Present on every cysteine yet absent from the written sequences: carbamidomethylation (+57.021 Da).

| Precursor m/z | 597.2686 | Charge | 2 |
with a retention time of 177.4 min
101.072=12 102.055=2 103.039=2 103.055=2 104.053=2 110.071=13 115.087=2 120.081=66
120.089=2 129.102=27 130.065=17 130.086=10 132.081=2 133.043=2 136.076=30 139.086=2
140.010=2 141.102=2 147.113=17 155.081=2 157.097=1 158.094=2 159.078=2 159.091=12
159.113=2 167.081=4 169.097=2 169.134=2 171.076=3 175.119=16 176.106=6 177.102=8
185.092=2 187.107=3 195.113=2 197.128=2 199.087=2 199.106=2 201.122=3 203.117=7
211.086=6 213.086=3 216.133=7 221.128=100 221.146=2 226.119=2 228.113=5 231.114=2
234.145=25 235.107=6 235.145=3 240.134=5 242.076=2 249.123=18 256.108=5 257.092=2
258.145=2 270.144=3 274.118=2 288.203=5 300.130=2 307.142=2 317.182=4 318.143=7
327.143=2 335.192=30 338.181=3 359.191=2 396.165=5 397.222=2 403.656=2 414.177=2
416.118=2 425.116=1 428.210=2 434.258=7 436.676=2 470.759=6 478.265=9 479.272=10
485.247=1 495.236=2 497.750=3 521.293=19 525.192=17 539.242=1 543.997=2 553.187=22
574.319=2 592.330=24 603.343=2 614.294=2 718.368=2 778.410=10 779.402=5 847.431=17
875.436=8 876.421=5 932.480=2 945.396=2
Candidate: TFS(ph)WASVTSK
Confidence in the match: 99%
Could also be: n/a
Modified residues: phosphorylation on S3
Formula: C51H77N12O19P
Theoretical neutral mass: 1192.5166 Da
Precursor error: +5.1 ppm
Bonds covered: 8 of 9
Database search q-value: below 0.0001
Source protein: Ras GTPase-activating protein-binding protein 1 (G3BP1, Q13283)
Protein positions: 248-257
Taxon: Homo sapiens
Interpreted peaks: 221.13: a2+; 120.08: imm(F); 335.19: y3+; 129.10: y1-H2O+; 234.15: y2+; 592.33: y6+; 521.29: y5+; 249.12: b2+; 147.11: y1+; 847.43: y8-H3PO4+; 159.09: imm(W); 130.09: y1-NH3+; 778.41: y7+; 434.26: y4+; 318.14: b3-H3PO4+; 216.13: y2-H2O+; 240.13: ASV-H2O internal; 317.18: y3-H2O+; 201.12: VT internal; 497.75: y9-H3PO4++; 187.11: SV internal; 159.08: AS internal; 159.11: SV-CO internal; 169.10: SV-H2O internal; 574.32: y6-H2O+; 359.19: ASVT internal; 258.15: ASV internal; 231.11: b2-H2O+; 416.12: b3+

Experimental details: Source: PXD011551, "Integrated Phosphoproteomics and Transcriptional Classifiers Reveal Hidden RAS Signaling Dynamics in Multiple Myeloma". The sample was taken from Homo sapiens. Protease used: trypsin. Which instrument and fragmentation? Q Exactive Plus and HCD.